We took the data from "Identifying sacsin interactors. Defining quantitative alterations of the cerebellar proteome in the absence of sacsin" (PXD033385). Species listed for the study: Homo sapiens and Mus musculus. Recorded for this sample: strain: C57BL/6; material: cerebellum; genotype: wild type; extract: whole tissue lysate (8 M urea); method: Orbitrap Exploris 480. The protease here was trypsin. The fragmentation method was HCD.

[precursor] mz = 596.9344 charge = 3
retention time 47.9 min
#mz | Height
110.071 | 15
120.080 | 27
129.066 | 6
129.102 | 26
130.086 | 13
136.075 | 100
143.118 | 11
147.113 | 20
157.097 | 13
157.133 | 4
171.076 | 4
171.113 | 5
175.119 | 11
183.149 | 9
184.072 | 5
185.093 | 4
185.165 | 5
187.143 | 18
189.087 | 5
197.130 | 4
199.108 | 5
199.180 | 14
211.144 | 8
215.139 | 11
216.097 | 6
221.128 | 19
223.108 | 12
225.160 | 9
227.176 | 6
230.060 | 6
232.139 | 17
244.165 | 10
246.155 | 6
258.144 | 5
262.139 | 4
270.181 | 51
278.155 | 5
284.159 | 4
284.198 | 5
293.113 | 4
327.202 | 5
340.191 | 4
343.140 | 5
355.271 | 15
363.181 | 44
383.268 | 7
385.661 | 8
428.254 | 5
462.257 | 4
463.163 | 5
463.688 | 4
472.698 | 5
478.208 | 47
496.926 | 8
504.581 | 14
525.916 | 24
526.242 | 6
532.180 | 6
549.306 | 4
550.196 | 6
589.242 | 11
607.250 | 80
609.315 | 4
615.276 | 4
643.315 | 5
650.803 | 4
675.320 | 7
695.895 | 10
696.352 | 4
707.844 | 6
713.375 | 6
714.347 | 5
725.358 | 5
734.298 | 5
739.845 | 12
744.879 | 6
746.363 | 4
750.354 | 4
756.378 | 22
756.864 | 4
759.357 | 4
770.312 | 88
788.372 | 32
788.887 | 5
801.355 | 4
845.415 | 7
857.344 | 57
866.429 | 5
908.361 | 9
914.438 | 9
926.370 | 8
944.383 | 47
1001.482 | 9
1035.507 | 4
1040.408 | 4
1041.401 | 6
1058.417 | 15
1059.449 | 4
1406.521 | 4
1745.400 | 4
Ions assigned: 175.119 (y1) | 232.139 (y2) | 363.181 (y3) | 478.208 (y4) | 607.250 (y5) | 770.312 (y6) | 385.661 (y6++) | 857.344 (y7) | 944.383 (y8) | 472.698 (y8++) | 1058.417 (y9) | 1406.521 (y13) | 157.097 (b2) | 270.181 (b3) | 383.268 (b4) | 845.415 (b9) | 589.242 (y5-H2O) | 926.370 (y8-H2O) | 463.688 (y8-H2O++) | 1040.408 (y9-H2O) | 1041.401 (y9-NH3) | 914.438 (b10-H2O) | 1001.482 (b11-H2O) | 129.102 (a2) | 355.271 (a4) | 143.118 (int(GL-CO)) | 171.113 (int(GL)) | 199.180 (int(LI-CO)) | 216.097 (int(TN)) | 227.176 (int(LI)) | 258.144 (int(IGS)) | 284.198 (int(GLI)) | 293.113 (int(YE)) | 136.075 (imm Y)
Top hit: VGLIGSCTNSSYEDMGR, 0.99
PTMs: none
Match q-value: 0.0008
Neutral mass: 1787.781 Da